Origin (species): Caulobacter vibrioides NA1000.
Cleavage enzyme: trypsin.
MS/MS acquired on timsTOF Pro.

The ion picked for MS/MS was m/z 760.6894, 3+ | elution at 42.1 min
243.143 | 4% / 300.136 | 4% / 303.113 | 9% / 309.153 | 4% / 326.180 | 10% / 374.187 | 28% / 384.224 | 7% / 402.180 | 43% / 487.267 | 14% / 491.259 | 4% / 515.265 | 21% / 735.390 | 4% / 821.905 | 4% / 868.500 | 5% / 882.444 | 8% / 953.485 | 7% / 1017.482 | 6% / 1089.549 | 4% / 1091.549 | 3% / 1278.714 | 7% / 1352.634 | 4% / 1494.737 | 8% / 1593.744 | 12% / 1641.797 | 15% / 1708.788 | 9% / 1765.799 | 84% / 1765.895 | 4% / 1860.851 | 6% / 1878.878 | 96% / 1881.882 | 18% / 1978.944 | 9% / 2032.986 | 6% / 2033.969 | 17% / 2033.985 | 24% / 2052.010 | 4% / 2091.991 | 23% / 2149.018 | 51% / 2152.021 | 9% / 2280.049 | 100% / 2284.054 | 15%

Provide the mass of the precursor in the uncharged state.
The neutral mass is 2279.046 Da, from (m/z − 1.00728) × 3.

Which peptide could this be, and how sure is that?
1) MGGGVIGDLETC(+57.02)HAFC(+57.02)SILSR: 99%

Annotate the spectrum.
303.113 is b4 | 374.187 is a5 | 402.180 is b5 | 487.267 is a6 | 515.265 is b6 | 735.390 is y6 | 882.444 is y7 | 953.485 is y8 | 1593.744 is y13 | 1708.788 is y14 | 1765.799 is y15 | 1860.851 is y16-18 | 1878.878 is y16 | 2091.991 is y19 | 2149.018 is y20 | 2280.049 is precursor

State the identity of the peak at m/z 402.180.
At m/z 402.180 the ion is b5, which denotes the first 5 residues (MGGGV), charge 1+.

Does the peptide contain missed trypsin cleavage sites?
Count: 0.

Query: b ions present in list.
b4, b5 and b6.